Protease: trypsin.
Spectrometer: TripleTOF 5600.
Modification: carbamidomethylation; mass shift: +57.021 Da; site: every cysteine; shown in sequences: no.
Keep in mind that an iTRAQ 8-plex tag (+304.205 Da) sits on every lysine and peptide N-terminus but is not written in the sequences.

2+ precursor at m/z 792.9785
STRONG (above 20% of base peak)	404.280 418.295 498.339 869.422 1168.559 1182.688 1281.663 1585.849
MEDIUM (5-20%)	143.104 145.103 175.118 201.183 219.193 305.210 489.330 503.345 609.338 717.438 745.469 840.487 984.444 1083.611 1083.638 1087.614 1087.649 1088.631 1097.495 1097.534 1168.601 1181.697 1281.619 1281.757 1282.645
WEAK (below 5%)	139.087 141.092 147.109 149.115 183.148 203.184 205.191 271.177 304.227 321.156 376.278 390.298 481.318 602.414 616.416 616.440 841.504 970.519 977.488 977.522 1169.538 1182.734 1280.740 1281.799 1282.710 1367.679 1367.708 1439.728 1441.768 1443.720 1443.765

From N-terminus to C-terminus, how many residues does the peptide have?
Residues: 12.

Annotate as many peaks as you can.
175.118 [y1 +R] | 498.339 [y4 +PIL] | 840.487 [y8] | 1181.697 [y11 +VLE] | 404.280 [b1 +V] | 503.345 [b2 +V] | 616.440 [b3 +L] | 745.469 [b4 +E] | 1087.614 [b8] | 271.177 [y2-NH3] | 481.318 [y4-NH3] | 841.504 [b6-H2O] | 305.210 [whole tag]

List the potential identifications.
VVLEGGIDPILR
Est. probability: 99%

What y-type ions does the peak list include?
y1, y4, y8 and y11.

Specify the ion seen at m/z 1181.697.
mz=1181.697; ion=y11; description=the last 11 residues (VLEGGIDPILR), charge 1+

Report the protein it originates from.
Myeloperoxidase (MPO, A0ABI7ZAM4), residues 512 to 523; number of other genes with the same peptide: 1.